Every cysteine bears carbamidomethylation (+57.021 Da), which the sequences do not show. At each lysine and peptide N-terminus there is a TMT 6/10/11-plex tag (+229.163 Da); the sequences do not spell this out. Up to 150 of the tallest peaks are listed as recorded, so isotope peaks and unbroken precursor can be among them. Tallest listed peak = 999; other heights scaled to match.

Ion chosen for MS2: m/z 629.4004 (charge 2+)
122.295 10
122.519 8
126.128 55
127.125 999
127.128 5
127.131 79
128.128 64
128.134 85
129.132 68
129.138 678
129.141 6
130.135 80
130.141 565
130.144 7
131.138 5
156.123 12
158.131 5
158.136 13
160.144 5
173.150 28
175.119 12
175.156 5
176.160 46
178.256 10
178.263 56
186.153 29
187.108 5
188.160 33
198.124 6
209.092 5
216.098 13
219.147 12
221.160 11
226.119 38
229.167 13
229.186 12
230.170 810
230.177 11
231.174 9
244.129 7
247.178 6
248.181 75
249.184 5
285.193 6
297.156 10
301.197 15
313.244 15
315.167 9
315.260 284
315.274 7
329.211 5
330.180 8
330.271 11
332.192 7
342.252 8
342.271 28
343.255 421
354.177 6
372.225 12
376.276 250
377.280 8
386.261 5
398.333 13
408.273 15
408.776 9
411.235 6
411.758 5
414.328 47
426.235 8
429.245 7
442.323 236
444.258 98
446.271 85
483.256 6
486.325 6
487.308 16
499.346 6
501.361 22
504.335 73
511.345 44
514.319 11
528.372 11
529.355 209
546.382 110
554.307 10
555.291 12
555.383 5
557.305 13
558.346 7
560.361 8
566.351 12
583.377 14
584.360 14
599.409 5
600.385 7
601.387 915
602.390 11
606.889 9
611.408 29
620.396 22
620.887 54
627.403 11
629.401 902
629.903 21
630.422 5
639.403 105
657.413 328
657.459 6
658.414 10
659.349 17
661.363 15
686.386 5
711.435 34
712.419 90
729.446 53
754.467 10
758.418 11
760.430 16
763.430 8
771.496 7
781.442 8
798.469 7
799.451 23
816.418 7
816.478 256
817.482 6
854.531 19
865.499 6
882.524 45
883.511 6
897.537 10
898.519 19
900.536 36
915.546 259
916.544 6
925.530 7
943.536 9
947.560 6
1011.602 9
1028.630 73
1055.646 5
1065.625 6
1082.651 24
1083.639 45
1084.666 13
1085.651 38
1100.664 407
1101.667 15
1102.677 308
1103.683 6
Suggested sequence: IVSQPQK (0.99)
Formula: C51[13C]8H102N12[15N]2O15
Precursor error: +0.3 ppm
Bond coverage: 6 of 6
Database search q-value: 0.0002
Observed mass: 1256.786 Da
Fragment ions: reporter ion at 126.128, reporter ion at 127.125, reporter ion at 127.128, reporter ion at 127.131, reporter ion at 128.128, reporter ion at 128.134, reporter ion at 129.132, reporter ion at 129.138, reporter ion at 129.141, reporter ion at 130.135, reporter ion at 130.141, reporter ion at 130.144, reporter ion at 131.138, internal-VS at 187.108, internal-QP-CO at 198.124, internal-SQ at 216.098, internal-QP at 226.119, intact tag at 230.170, intact tag isotope at 231.174, internal-VSQ-H2O at 297.156, internal-VSQ at 315.167, a(1) at 315.260, b(1) at 343.255, internal-QPQ at 354.177, y(1) at 376.276, y(1) isotope at 377.280, a(2) at 414.328, b(2) at 442.323, y(2)-H2O at 486.325, y(2)-NH3 at 487.308, a(3) at 501.361, y(2) at 504.335, b(3)-H2O at 511.345, b(3) at 529.355, y(3)-H2O at 583.377, y(3)-NH3 at 584.360, y(3) at 601.387, y(3) isotope at 602.390, precursor-H2O^2 at 620.396, precursor-NH3^2 at 620.887, precursor^2 at 629.401, precursor^2 isotope at 629.903, b(4)-H2O at 639.403, b(4) at 657.413, b(4) isotope at 658.414, y(4)-H2O at 711.435, y(4)-NH3 at 712.419, y(4) at 729.446, b(5) at 754.467, y(5)-H2O at 798.469, y(5)-NH3 at 799.451, y(5) at 816.478, y(5) isotope at 817.482, a(6) at 854.531, b(6)-NH3 at 865.499, b(6) at 882.524, y(6)-H2O at 897.537, y(6)-NH3 at 898.519, y(6) at 915.546, y(6) isotope at 916.544

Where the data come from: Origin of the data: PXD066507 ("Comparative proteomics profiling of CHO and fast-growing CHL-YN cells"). Derived from Cricetulus griseus. Sample conditions: tmt channels: CHO-K1-IgG cells, CHL-YN-IgG cells, lung tissue (triplicates); fraction: 12. Digestion enzyme: trypsin. Mass spectrometer Orbitrap Fusion Lumos, fragmentation HCD.